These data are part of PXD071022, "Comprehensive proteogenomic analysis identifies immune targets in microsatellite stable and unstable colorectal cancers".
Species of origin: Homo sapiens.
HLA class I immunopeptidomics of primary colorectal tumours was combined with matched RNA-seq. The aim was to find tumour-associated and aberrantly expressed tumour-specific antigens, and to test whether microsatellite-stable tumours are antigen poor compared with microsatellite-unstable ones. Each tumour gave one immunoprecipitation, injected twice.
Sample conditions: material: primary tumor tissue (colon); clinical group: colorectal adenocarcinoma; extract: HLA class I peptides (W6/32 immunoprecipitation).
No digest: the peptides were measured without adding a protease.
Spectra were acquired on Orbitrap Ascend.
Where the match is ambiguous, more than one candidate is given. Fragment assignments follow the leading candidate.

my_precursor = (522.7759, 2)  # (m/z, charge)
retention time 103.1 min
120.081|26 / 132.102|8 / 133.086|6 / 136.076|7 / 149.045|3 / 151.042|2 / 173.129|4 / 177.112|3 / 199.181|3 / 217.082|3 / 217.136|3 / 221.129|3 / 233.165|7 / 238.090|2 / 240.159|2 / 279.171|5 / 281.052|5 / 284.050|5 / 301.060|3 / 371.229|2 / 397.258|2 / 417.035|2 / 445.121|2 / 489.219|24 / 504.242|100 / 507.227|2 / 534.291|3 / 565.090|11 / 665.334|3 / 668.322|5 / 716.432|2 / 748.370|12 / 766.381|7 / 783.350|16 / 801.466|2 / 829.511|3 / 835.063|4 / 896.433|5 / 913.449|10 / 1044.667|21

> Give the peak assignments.
mz,ion
120.081,imm. F
132.102,y1+
136.076,imm. Y
279.171,y2+
371.229,b3+
534.291,b4+
665.334,b5+
748.370,b6-H2O+
766.381,b6+
913.449,b7+

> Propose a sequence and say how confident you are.
KEIYMTFL
Confidence: 0.99
Runners-up: n/a

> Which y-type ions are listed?
y1 and y2.

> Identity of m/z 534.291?
m/z 534.291 is due to b4+, that is, the first 4 residues (KEIY), charge 1+.

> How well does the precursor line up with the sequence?
Calculated m/z 522.7754 implies an error of +1.0 ppm.

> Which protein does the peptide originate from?
Regulator of G-protein signaling 10 (RGS10, O43665), residues 91 to 98.